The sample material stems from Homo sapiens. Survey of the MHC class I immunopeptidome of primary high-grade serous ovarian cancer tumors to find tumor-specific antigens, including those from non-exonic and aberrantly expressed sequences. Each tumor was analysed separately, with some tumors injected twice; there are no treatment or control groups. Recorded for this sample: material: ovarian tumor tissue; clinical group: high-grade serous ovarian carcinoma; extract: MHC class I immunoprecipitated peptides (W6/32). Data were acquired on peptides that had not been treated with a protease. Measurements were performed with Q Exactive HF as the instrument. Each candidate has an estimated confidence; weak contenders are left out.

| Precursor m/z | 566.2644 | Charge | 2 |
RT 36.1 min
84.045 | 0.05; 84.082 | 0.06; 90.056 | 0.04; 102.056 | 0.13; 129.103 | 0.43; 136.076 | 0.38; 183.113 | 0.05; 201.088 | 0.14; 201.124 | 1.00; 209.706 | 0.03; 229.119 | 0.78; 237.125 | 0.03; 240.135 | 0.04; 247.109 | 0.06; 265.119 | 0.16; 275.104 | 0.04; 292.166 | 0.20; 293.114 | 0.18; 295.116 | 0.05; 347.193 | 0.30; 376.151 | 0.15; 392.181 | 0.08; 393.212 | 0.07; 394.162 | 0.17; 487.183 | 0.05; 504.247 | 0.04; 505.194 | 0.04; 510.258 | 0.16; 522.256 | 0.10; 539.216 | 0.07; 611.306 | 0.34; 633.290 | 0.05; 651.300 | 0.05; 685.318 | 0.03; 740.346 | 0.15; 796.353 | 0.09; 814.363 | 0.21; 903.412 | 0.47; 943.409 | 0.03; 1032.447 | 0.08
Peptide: VEYETYKEA
Assignment confidence: 0.99
Molecular formula: C51H74N10O19
Mass error: +1.0 ppm
Share of listed intensity explained: 81%
Backbone bonds with an ion: 7 of 8
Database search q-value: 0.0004
Organism: Homo sapiens
Observed mass: 1130.514 Da
Order taken from the database: K7-E8
Annotated peaks: {"201.124": "a2", "229.119": "b2", "903.412": "y7", "136.076": "imm Y", "611.306": "y5", "347.193": "y3", "292.166": "int(YK)", "293.114": "int(EY)", "394.162": "int(YET)", "265.119": "int(TY)", "510.258": "y4", "740.346": "y6", "376.151": "int(YET-H2O)", "201.088": "y2-H2O", "102.056": "imm E", "522.256": "int(ETYK)", "1032.447": "y8", "392.181": "b3", "393.212": "int(TYK)", "247.109": "int(TY-H2O)", "84.082": "imm K-NH3", "84.045": "imm E-H2O", "90.056": "y1", "275.104": "int(EY-H2O)", "237.125": "int(TY-CO)"}